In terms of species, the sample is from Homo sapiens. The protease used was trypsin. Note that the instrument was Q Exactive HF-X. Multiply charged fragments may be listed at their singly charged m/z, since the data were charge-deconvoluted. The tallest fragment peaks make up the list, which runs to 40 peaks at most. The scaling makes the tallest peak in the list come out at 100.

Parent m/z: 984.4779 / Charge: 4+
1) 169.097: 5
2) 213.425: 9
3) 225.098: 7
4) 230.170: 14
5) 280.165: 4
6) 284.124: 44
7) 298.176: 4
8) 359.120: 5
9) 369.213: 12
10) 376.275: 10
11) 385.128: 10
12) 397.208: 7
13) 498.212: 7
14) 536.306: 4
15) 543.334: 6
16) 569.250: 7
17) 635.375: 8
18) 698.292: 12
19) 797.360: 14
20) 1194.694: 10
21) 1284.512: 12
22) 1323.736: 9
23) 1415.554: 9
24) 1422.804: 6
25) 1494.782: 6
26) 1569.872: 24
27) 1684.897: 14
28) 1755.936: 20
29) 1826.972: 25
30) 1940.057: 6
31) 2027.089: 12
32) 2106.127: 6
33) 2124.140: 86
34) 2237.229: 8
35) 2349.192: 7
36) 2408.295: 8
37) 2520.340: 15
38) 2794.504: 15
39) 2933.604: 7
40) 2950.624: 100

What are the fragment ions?
376.275: y1 +K[+229.1629] | 536.306: y2 +C[+57.0215] | 635.375: y3 +V | 1194.694: y6 +SK[+229.1629]D | 1323.736: y7 +E | 1422.804: y8 +V | 1569.872: y9 +F | 1684.897: y10 +D | 1755.936: y11 +A | 1826.972: y12 +A | 1940.057: y13 +L | 2027.089: y14 +S | 2124.140: y15 +P | 2237.229: y16 +L | 2520.340: y19 +PAD | 225.098: b2 +SH | 385.128: b3 +C[+57.0215] | 498.212: b4 +I | 569.250: b5 +A | 698.292: b6 +E | 797.360: b7 +V | 1284.512: b11 | 1415.554: b12 +M | 2106.127: y15-H2O | 169.097: int PA | 280.165: int LPS-H2O | 284.124: int PAD | 298.176: int LPS | 359.120: int END | 369.213: int PSLA | 397.208: int PADL | 230.170: tag ion

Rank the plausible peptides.
SHC[+57.0215]IAEVENDEMPADLPSLAADFVESK[+229.1629]DVC[+57.0215]K[+229.1629]
Estimated confidence: 99%

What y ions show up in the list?
y1, y2, y3, y6, y7, y8, y9, y10, y11, y12, y13, y14, y15, y16 and y19.